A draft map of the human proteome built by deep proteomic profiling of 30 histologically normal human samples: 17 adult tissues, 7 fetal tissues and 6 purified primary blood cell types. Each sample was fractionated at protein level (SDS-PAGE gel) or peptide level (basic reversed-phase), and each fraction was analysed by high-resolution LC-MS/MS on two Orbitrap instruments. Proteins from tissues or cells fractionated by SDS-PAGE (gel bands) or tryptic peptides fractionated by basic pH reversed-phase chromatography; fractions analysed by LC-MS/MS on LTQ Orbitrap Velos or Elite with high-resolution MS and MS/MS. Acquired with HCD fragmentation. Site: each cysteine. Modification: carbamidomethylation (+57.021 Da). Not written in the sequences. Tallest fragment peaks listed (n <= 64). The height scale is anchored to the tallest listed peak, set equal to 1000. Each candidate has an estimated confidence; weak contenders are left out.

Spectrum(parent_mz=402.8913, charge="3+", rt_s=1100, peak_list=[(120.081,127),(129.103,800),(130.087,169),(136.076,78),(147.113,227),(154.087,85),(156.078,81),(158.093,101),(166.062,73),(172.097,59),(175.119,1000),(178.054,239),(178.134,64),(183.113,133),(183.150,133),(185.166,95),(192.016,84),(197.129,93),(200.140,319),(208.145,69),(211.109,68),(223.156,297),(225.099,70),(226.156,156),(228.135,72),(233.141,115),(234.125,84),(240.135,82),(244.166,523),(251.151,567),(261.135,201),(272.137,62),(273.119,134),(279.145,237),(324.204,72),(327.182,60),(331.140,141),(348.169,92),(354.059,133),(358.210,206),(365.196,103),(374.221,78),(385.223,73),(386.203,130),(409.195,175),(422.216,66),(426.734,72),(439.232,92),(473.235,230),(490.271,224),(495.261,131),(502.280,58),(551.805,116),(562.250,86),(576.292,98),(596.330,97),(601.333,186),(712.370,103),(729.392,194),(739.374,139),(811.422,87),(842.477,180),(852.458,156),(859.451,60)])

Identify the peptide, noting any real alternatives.
NLHIQKDNPK
Estimated confidence: 99%

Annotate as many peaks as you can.
129.103 y1-H2O; 244.166 y2; 200.140 a2; 473.235 y4; 147.113 y1; 490.271 y8 2+; 358.210 y3; 729.392 y6; 601.333 y5; 842.477 y7; 130.087 y1-NH3; 226.156 y2-H2O; 712.370 y6-NH3; 365.196 b3; 348.169 b3-NH3; 228.135 b2; 211.109 b2-NH3; 327.182 y8 3+